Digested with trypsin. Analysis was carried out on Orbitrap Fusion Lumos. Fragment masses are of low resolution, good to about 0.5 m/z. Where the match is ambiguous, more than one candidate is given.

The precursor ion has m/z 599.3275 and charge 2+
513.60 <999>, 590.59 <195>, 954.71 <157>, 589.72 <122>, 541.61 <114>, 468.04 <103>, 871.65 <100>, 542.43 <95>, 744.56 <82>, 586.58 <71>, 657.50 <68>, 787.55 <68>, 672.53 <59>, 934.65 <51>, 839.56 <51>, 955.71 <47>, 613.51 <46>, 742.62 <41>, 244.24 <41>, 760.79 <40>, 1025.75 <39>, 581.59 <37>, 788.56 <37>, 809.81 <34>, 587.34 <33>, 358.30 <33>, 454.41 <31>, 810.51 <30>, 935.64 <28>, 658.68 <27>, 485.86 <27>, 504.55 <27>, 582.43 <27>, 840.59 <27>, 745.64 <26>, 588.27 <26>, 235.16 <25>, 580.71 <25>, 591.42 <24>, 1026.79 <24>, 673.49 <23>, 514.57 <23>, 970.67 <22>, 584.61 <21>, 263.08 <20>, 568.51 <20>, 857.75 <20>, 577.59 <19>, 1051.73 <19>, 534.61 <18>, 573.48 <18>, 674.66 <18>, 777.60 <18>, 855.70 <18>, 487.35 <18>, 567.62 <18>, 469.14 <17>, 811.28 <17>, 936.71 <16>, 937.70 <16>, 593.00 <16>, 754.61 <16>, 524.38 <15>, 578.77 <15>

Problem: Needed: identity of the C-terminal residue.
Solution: Residue: lysine (K).

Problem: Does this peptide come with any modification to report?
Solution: No, none.

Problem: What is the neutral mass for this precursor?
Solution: By the relation M = (m/z − 1.00728) × 2, M is 1196.640 Da.

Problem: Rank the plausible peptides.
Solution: TAPALSAQDVPK
Certainty: almost certain

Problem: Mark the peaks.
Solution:
ion	m/z
y2	244.24
y5	586.58
y6	657.50
y7	744.56
y10	1025.75
y10^2+	513.60
b5	454.41
b6	541.61
b10	954.71
y8-H2O	839.56
precursor-H2O^2+	590.59
y6 13C	658.68
y7 13C	745.64
b10 13C	955.71
y10 13C	1026.79

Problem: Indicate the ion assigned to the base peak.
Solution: It is y10^2+ at m/z 513.60: the last 10 residues (PALSAQDVPK), charge 2+.